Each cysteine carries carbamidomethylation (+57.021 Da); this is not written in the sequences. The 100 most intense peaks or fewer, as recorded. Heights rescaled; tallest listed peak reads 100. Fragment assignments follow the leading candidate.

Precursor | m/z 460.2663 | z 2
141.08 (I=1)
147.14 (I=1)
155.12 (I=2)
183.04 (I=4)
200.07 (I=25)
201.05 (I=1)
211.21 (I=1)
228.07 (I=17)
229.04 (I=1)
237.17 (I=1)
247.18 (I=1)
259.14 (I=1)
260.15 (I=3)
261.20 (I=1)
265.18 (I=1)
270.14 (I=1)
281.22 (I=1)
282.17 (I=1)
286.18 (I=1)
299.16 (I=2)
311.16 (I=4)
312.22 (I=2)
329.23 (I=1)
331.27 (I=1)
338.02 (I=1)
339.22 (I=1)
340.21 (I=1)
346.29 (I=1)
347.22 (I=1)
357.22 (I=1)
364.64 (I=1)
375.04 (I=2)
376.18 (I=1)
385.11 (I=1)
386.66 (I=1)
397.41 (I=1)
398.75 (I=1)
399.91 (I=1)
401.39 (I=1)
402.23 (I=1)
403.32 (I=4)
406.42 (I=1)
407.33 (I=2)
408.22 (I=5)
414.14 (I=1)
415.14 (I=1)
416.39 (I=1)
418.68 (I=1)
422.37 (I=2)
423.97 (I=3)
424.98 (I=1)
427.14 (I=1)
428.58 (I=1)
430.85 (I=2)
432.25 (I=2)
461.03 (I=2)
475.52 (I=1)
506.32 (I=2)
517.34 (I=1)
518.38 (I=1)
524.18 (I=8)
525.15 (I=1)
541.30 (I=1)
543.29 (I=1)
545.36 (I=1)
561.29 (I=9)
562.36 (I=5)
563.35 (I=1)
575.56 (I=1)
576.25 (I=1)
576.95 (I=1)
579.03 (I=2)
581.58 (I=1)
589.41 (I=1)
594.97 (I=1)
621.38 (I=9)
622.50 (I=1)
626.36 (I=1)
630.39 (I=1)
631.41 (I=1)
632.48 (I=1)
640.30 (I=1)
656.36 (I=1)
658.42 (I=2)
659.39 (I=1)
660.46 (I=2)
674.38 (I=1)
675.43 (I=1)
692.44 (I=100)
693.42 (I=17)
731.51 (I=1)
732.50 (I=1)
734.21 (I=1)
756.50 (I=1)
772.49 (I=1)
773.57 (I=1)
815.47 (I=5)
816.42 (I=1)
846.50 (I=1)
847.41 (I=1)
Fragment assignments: y_6 692.44, a_2 200.07, y_6 M+1 693.42, b_2 228.07, y_5 621.38, y_5 2+ 311.16, y_7 2+ 403.32, y_2 260.15, b_3 299.16, y_5 M+1 622.50
First choice: NIADVFIK
Match confidence: firm
Mods: none
Molecular formula: C43H70N10O12
Cleavages seen: 4 of 7
From protein: Uncharacterized protein (mhp493, Q600G2)
Location: 1641-1648
Neutral mass: 918.518 Da
Specificity: one end was not made by the enzyme
Stretches of unproven order: D4-F6, I7-K8

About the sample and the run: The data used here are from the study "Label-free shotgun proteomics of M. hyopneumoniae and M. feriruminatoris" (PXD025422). Organisms in this study: Mesomycoplasma hyopneumoniae 232 and Mycoplasma feriruminatoris. Digestion was done with trypsin. Fragmentation: CID; instrument: LTQ Orbitrap Velos. MS2 resolution: low (0.5 m/z tolerance).